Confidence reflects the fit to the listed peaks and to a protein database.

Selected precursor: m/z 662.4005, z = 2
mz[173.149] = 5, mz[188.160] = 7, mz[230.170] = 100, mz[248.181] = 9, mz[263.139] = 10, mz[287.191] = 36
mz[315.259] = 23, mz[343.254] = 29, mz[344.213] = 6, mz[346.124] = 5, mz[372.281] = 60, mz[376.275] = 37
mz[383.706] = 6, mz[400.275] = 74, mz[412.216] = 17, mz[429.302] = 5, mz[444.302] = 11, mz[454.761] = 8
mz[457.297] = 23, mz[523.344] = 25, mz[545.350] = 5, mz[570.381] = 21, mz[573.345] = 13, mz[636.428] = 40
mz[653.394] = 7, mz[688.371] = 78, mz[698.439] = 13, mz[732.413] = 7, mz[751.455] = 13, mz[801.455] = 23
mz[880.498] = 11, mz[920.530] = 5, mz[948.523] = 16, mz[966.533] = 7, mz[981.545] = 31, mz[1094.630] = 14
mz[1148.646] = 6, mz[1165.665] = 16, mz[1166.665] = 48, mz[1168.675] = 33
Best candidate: [+229.1629]-LTEDLFK[+229.1629]
Assignment confidence: secure
Formula: C56[13C]8H104N10[15N]2O17; Theoretical neutral mass: 1322.7851 Da; Matched intensity: 52%; Bond coverage: 6 of 6; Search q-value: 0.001; Species: Mus musculus; Observed mass: 1322.786 Da; Stretches of unproven order: none
Peak assignments:
ion	m/z
whole tag	230.170
a1	315.259
b1	343.254
int. TED	346.124
y1	376.275
b2	444.302
y2	523.344
a3	545.350
b3	573.345
y3	636.428
prec-H2O++	653.394
b4	688.371
y4	751.455
b5	801.455
y5	880.498
a6	920.530
b6	948.523
y6	981.545

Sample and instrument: The sample material stems from Mus musculus. Gnotobiotic mice were colonized with a bacterial consortium, a fungal consortium, both, or kept germ-free to study how gut fungi change the host proteome. Jejunal tissue was analysed with TMT 6-plex labelling, with several samples mixed in each run. Sample details: material: jejunal tissue. The protease here was trypsin. Fragmentation: HCD; instrument: Orbitrap Fusion Lumos.